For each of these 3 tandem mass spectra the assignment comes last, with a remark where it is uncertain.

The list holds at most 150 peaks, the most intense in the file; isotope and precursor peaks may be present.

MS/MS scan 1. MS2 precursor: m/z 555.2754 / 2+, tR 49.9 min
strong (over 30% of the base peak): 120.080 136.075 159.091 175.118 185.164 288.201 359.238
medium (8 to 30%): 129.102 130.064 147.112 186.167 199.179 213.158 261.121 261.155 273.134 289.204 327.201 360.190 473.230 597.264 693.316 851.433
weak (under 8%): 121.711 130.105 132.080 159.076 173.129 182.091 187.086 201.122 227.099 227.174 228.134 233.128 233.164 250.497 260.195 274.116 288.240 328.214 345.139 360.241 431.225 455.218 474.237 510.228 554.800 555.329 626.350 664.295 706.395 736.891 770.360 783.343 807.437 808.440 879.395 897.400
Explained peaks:
  175.12 y1 +R
  288.20 y2 +L
  359.24 y3 +A
  510.23 y4 +C[+47.9847]
  597.26 y5 +S
  783.34 y6 +W
  213.16 b2 +LV
  327.20 b3 +N
  185.16 a2
  274.12 int. WS
  159.09 imm. W
  186.17 a2 iso1
  289.20 y2 iso1
  360.24 y3 iso1
Candidates, best first:
1) LVNWSC[+47.9847]ALR (strong)
Intensity explained: 51% | Backbone bonds with an ion: 7 of 8 | Stretches of unproven order: L1-V2

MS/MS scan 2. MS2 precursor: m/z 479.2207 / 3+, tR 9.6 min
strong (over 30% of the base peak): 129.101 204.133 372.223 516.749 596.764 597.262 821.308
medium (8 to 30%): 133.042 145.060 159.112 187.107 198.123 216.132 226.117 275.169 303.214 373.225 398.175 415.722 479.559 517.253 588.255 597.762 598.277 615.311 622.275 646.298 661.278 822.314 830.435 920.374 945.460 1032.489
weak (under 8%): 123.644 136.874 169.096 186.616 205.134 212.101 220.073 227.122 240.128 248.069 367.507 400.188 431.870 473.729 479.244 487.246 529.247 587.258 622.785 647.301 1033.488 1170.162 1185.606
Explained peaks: no assignments
Candidates, best first: unassigned

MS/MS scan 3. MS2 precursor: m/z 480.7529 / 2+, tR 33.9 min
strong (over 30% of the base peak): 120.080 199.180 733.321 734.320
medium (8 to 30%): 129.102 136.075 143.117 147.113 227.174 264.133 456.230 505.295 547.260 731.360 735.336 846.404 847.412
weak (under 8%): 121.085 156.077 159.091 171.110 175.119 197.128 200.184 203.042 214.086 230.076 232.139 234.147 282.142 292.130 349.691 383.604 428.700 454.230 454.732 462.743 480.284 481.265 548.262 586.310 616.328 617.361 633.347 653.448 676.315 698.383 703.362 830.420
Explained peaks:
  175.12 y1 +R
  232.14 y2 +G
  547.26 y4 +WE
  733.32 y6 +GE
  846.40 y7 +L
  227.17 b2 +LL
  199.18 a2
  159.09 imm. W
  200.18 a2 iso1
  548.26 y4 iso1
  734.32 y6 iso1
  847.41 y7 iso1
Candidates, best first:
1) LLGEWEGR via the M+1 peak (very strong)
Intensity explained: 51% | Backbone bonds with an ion: 5 of 7 | Stretches of unproven order: G3-E4, W5-E6

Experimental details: organism=Caenorhabditis elegans. Embryo extracts incubated with GFP-Trap beads, washed, boiled in SDS buffer, SDS-PAGE and in-gel digestion; nanoLC (C18, 73-min gradient) on Orbitrap Exploris 480 with FAIMS Pro (CV -45/-65), DDA, label-free quantification. Experimental condition: material: embryos; treatment: heat stress (26 °C); extract: GFP-Trap immunoprecipitation. Proteolytic enzyme: trypsin. Spectra were recorded on Orbitrap Exploris 480 using HCD fragmentation.